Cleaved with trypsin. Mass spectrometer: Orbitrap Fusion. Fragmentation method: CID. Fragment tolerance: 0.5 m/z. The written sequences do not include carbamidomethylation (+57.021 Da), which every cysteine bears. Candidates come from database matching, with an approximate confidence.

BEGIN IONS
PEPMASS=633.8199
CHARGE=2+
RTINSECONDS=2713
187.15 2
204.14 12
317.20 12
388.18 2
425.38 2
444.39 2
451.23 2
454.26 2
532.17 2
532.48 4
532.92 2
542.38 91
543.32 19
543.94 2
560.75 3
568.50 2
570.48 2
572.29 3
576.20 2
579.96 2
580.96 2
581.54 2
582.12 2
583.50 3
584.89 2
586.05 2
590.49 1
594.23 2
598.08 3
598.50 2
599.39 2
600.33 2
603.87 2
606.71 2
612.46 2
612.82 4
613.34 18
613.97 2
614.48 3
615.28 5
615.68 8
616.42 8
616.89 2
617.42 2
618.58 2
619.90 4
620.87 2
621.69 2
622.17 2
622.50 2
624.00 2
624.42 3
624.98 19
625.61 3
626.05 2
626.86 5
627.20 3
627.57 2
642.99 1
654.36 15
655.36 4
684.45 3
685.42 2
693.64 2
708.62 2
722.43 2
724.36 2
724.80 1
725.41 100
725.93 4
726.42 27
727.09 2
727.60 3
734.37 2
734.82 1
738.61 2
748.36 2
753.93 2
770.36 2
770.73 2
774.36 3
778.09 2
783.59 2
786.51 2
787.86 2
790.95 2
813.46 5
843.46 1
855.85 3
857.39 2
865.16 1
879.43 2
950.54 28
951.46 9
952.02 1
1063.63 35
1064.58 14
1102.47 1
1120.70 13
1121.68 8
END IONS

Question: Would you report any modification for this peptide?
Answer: Nope.

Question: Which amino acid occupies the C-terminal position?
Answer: Q (glutamine).

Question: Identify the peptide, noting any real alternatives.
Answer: DPLGAEAAPGALGQ
Match confidence: 0.99

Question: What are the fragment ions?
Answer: 204.14 -> y2 | 317.20 -> y3 | 542.38 -> y6 | 613.34 -> y7 | 684.45 -> y8 | 813.46 -> y9 | 454.26 -> b5 | 654.36 -> b7 | 725.41 -> b8 | 879.43 -> b10 | 950.54 -> b11 | 1063.63 -> b12 | 1120.70 -> b13 | 187.15 -> y2-NH3 | 624.98 -> p-H2O++ | 543.32 -> y6 13C | 655.36 -> b7 13C | 951.46 -> b11 13C | 1064.58 -> b12 13C | 1121.68 -> b13 13C